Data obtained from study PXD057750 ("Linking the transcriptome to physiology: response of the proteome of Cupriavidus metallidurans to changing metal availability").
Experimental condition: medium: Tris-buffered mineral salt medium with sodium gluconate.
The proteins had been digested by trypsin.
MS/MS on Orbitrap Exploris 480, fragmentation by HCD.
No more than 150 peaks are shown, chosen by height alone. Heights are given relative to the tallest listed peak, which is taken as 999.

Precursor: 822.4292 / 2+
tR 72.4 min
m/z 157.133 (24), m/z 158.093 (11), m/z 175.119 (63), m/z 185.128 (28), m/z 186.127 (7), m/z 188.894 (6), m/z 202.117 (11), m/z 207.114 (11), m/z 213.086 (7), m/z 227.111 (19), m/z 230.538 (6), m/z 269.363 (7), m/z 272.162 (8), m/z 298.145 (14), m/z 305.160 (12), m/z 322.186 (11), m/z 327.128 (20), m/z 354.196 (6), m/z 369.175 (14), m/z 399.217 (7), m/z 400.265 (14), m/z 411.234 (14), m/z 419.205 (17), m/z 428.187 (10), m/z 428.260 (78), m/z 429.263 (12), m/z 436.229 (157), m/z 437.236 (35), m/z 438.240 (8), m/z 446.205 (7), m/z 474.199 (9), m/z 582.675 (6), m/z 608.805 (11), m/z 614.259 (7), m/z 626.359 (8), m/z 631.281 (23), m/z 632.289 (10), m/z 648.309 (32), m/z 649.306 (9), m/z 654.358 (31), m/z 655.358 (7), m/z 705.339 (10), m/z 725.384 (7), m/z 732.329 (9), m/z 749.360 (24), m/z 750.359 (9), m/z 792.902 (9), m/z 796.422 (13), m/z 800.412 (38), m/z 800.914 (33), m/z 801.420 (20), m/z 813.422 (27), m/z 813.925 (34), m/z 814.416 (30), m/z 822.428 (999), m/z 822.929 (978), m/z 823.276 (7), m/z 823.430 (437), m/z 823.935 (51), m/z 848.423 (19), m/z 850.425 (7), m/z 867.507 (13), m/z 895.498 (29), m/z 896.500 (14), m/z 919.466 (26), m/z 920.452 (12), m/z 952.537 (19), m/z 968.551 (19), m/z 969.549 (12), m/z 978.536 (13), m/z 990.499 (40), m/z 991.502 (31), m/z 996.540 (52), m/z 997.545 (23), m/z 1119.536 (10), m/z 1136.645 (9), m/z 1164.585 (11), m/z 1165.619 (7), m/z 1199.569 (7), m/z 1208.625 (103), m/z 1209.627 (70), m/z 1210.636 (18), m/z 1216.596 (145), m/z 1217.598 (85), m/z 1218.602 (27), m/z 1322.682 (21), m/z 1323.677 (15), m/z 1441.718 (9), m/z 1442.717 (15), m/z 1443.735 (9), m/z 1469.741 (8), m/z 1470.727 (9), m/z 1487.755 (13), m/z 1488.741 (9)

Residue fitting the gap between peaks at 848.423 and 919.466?
A residue mass of 71.037, that of alanine (A), matches the observed gap of 71.043.

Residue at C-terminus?
Arginine (R).

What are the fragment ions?
y1 175.119, y2 322.186, y3 436.229, y5 648.309, y6 749.360, y7 848.423, y8 919.466, y9 990.499, y10 1119.536, y11 1216.596, y11^2 608.805, b2 185.128, b3 272.162, b4 428.260, b6 654.358, b7 725.384, b8 796.422, b9 895.498, b10 996.540, b12 1208.625, b13 1322.682, b14 1469.741, y1-NH3 158.093, y2-NH3 305.160, y3-NH3 419.205, y5-NH3 631.281, y6-NH3 732.329, y11-NH3 1199.569, y13-H2O 1441.718, y13-NH3 1442.717, b4-NH3 411.234, b7-H2O^2 354.196, b10-H2O 978.536, a2 157.133, a4 400.265, a6 626.359, a9 867.507, a10 968.551, precursor-H2O^2 813.422, precursor-NH3^2 813.925, precursor^2 822.428, int PD 213.086, int PDN 327.128, int PEAA 369.175, int PDNF 474.199, b4 M+1 429.263, y3 M+1 437.236, y3 M+2 438.240, y5-NH3 M+1 632.289, b6 M+1 655.358, y6 M+1 750.359, precursor^2 M+1 822.929, precursor^2 M+2 823.430, precursor^2 M+3 823.935, b9 M+1 896.500, a10 M+1 969.549, y9 M+1 991.502, b10 M+1 997.545, b12 M+1 1209.627, b12 M+2 1210.636, y11 M+1 1217.598, y11 M+2 1218.602, b13 M+1 1323.677

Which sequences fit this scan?
LASRPEAAVTPDNFR
Confidence in the match: 99%